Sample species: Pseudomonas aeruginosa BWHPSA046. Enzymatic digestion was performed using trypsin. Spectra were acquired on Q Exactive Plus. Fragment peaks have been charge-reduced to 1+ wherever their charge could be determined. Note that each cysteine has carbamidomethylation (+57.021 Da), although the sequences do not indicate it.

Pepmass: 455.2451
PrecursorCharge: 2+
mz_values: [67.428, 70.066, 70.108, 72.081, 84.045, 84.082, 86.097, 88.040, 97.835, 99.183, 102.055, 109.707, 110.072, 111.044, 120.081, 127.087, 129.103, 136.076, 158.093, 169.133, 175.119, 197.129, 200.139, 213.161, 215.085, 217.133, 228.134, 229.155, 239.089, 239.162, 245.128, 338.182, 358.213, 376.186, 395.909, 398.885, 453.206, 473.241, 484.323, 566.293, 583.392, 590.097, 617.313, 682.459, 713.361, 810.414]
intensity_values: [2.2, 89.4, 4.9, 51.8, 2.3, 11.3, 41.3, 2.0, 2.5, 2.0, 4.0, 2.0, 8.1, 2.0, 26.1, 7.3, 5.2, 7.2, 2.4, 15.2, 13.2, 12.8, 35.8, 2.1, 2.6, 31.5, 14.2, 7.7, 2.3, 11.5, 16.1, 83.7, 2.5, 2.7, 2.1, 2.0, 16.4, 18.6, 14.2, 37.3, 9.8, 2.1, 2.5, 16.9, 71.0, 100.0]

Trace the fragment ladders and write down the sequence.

The precursor ion (m/z 455.2451, charge 2+) has a neutral mass of 908.476 Da.

The y-ion series, read from the C-terminus, with a start of 19.018 (water plus a proton):
y1 175.119: +156.101 = R
y2 338.182: +163.063 = Y
y3 453.206: +115.024 = D
y4 566.293: +113.087 = L/I
y5 713.361: +147.068 = F
y6 810.414: +97.053 = P
Whole peptide (MH+) minus the last y ion: 99.07 = V

Spectrum assigned to VPFLDYR (calc. 908.476 Da). Telling L from I takes more than these masses.

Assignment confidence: 99%
Assignments: y1 175.119, y2 338.182, y3 453.206, y4 566.293, y5 713.361, y6 810.414, b2 197.129, y1-NH3 158.093, a2 169.133, internal PF-CO 217.133, internal PF 245.128, internal PFL 358.213, internal FLD 376.186, internal PFLD 473.241, imm(P) 70.066, imm(V) 72.081, imm(L/I) 86.097, imm(D) 88.040, imm(F) 120.081, imm(Y) 136.076